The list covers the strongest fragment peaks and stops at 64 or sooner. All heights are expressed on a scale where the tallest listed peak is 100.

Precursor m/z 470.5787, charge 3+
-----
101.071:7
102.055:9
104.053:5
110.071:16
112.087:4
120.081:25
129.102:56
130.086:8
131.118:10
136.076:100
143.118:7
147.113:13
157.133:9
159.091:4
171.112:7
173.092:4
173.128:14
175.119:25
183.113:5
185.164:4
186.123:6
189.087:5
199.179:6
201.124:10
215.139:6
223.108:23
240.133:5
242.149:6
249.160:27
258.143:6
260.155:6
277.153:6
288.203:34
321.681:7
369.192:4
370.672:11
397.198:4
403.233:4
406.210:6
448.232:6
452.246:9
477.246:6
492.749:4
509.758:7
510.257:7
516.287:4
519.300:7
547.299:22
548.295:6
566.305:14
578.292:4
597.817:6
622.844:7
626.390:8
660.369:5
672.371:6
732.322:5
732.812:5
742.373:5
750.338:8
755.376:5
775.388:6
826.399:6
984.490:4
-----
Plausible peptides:
  QRYVLGDTAMQK: confident, 99%
Modified residues: none | Calculated monoisotopic mass: 1408.7133 Da | Mass error: +0.7 ppm | Share of listed intensity explained: 39% | Backbone bonds with an ion: 7 of 11 | Protein match: Ubiquitin-like modifier-activating enzyme 6 (UBA6, A0AVT1) | Position in protein: 47-58 | Observed mass: 1408.714 Da | Stretches of unproven order: Q1-Y3, G6-D7, M10-Q11
What each peak is:
-----
101.071:7 = a1
102.055:9 = unknown
104.053:5 = imm M
110.071:16 = unknown
112.087:4 = imm R-NH3
120.081:25 = unknown
129.102:56 = y1-H2O
130.086:8 = y1-NH3
131.118:10 = unknown
136.076:100 = imm Y
143.118:7 = unknown
147.113:13 = y1
157.133:9 = unknown
159.091:4 = unknown
171.112:7 = unknown
173.092:4 = unknown
173.128:14 = unknown
175.119:25 = unknown
183.113:5 = unknown
185.164:4 = unknown
186.123:6 = unknown
189.087:5 = unknown
199.179:6 = unknown
201.124:10 = unknown
215.139:6 = unknown
223.108:23 = unknown
240.133:5 = unknown
242.149:6 = unknown
249.160:27 = unknown
258.143:6 = y2-NH3
260.155:6 = unknown
277.153:6 = unknown
288.203:34 = unknown
321.681:7 = unknown
369.192:4 = unknown
370.672:11 = unknown
397.198:4 = unknown
403.233:4 = unknown
406.210:6 = y3
448.232:6 = b3
452.246:9 = unknown
477.246:6 = y4
492.749:4 = unknown
509.758:7 = unknown
510.257:7 = unknown
516.287:4 = unknown
519.300:7 = a4
547.299:22 = b4
548.295:6 = unknown
566.305:14 = unknown
578.292:4 = y5
597.817:6 = unknown
622.844:7 = unknown
626.390:8 = unknown
660.369:5 = b5
672.371:6 = unknown
732.322:5 = y7-H2O
732.812:5 = unknown
742.373:5 = unknown
750.338:8 = y7
755.376:5 = unknown
775.388:6 = unknown
826.399:6 = unknown
984.490:4 = unknown
-----

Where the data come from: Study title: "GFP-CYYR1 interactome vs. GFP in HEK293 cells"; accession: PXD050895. This sample is of Homo sapiens origin. Conditions of this sample: strain: HEK293; material: cell lysate; extract: GFP-Trap affinity pull-down. The peptides result from digestion with trypsin. The peptide ions were fragmented by HCD; the mass spectrometer was Q Exactive HF-X.